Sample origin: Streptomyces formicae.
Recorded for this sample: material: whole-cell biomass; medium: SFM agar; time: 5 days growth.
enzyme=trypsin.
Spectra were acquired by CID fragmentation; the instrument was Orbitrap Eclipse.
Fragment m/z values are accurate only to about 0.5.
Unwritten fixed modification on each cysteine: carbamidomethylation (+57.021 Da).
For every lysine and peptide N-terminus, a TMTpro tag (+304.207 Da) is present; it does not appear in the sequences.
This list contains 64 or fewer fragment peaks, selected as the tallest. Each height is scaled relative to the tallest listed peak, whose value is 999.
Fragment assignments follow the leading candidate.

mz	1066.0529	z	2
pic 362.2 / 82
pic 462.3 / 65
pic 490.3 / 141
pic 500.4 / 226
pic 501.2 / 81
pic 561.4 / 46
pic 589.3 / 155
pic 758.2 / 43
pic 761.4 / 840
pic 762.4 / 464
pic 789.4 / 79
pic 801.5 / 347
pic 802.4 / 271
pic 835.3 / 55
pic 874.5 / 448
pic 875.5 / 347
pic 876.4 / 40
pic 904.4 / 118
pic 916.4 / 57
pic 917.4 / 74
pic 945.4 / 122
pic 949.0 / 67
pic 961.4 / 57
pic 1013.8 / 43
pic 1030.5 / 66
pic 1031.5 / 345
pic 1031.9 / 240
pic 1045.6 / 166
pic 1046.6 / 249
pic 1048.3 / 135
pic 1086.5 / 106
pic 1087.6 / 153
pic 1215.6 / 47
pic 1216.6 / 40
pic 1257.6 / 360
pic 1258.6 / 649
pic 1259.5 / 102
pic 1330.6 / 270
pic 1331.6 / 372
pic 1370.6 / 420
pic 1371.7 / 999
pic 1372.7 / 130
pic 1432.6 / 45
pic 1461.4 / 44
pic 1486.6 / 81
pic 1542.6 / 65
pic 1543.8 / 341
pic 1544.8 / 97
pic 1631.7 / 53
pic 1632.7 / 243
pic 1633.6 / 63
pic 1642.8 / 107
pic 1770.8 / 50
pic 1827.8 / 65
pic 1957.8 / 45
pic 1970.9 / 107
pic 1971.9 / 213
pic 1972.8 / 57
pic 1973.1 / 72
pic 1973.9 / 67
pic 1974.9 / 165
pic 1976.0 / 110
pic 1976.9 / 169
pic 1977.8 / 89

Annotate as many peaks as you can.
y4	500.4
y6 +WD	801.5
y7 +D	916.4
y8 +E	1045.6
y10 +PD	1257.6
y11 +I	1370.6
y13 +GD	1542.6
b1 +G	362.2
b3 +GA	490.3
b4 +V	589.3
b6 +GD	761.4
b7 +I	874.5
b9 +PD	1086.5
b10 +E	1215.6
b11 +D	1330.6
b13 +WD	1631.7
a3	462.3
a4	561.4
y4+i	501.2
b6+i	762.4
b10+i	1216.6

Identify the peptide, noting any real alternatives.
GGAVGDIPDEDWDLVLR 99%